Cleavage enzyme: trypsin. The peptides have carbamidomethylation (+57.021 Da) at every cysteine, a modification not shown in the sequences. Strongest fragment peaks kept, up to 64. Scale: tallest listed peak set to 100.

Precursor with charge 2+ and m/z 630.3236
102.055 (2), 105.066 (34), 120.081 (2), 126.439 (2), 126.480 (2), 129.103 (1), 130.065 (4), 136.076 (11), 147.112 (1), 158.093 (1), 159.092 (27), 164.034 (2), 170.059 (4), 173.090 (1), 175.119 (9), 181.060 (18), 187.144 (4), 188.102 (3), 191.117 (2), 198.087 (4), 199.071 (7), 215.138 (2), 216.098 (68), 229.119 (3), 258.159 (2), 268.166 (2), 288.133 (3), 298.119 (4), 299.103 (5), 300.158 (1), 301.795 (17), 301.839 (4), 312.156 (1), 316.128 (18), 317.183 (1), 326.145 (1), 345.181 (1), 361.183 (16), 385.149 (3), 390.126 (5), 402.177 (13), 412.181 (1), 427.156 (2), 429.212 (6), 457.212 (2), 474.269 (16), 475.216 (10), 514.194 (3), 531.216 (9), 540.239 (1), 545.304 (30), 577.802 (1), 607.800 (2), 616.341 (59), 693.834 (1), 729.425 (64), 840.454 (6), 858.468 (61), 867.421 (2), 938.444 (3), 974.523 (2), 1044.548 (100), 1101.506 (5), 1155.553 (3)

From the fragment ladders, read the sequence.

Neutral mass 1258.633 Da (precursor m/z 630.3236, 2+).

y-ion series, C-terminus onward, starting at 19.018 (water plus a proton):
y1 175.119: +156.101 = R
y 361.183: +186.064 = tentatively W, or A + D, or E + G, order unknown
y 474.269: +113.086 = L/I
y 545.304: +71.035 = A
y 616.341: +71.037 = A
y 729.425: +113.084 = L/I
y 858.468: +129.043 = E
y 1044.548: +186.080 = W
Mass difference, last y ion to MH+: 215.09 = tentatively N + T, or Q + S, order unknown

Series: b; read from: N-terminus; start: a proton (1.007):
b2 216.098: +215.091 = tentatively N + T, or Q + S, order unknown
b3 402.177: +186.079 = W
b4 531.216: +129.039 = E

From these steps alone: <215.091>WELAAL<186.064>R. Mass does not tell L from I, so L stands for either.

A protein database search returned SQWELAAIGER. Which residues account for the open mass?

The gap of 215.091 is SQ, calculated 215.091.
The gap of 186.064 is GE, calculated 186.064.
Its calculated mass is 1258.631 Da, and the precursor gives 1258.633.

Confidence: almost certain
Peak annotations: y1 at 175.119 | y3 at 361.183 | y4 at 474.269 | y5 at 545.304 | y6 at 616.341 | y7 at 729.425 | y8 at 858.468 | y9 at 1044.548 | b2 at 216.098 | b3 at 402.177 | b4 at 531.216 | y1-NH3 at 158.093 | y6-NH3 2+ at 300.158 | y8-H2O at 840.454 | y10-H2O 2+ at 577.802 | b2-H2O at 198.087 | b2-NH3 at 199.071 | b3-NH3 at 385.149 | b4-NH3 at 514.194 | a2 at 188.102 | int. WE-CO at 288.133 | int. WE-H2O at 298.119 | int. WE at 316.128 | int. WEL at 429.212 | imm. E at 102.055 | imm. W at 159.092